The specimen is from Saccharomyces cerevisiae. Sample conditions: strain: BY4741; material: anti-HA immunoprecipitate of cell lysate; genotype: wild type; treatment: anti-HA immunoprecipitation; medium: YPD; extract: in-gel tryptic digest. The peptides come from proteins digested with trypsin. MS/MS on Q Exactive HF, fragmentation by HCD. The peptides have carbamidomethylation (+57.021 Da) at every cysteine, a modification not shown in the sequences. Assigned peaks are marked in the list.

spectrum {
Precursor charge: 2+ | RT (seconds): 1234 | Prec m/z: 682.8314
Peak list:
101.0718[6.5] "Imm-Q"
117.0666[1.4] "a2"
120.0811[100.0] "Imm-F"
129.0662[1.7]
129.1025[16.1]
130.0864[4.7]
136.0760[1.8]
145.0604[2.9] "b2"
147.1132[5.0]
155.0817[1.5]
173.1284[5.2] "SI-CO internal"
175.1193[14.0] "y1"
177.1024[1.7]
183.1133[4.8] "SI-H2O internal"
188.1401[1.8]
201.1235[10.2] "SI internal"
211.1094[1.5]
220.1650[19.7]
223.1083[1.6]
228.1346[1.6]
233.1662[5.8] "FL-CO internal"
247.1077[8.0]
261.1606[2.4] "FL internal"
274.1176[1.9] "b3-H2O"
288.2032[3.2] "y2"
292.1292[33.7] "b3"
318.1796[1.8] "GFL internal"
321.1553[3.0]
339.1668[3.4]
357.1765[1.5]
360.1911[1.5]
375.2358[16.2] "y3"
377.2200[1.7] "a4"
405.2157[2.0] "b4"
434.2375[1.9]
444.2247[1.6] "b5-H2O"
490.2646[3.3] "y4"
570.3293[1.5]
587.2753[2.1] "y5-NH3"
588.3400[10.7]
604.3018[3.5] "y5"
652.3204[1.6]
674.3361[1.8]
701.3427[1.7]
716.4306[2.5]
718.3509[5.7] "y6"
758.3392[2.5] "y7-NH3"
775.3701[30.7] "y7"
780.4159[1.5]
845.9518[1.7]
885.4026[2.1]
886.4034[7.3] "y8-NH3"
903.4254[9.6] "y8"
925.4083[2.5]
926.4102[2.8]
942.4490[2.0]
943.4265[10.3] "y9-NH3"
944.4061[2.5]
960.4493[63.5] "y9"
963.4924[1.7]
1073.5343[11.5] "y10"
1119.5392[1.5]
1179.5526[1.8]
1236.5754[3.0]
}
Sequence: SGFLGQGNNDSIR - 0.99
Calculated mass: 1363.6480 Da | Precursor error: +0.2 ppm | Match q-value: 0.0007 | Protein: Protein PSP2 (PSP2, P50109) | Protein positions: 522-534 | Taxon: Saccharomyces cerevisiae | Precursor neutral mass: 1363.648 Da | Termini: one end was not made by the enzyme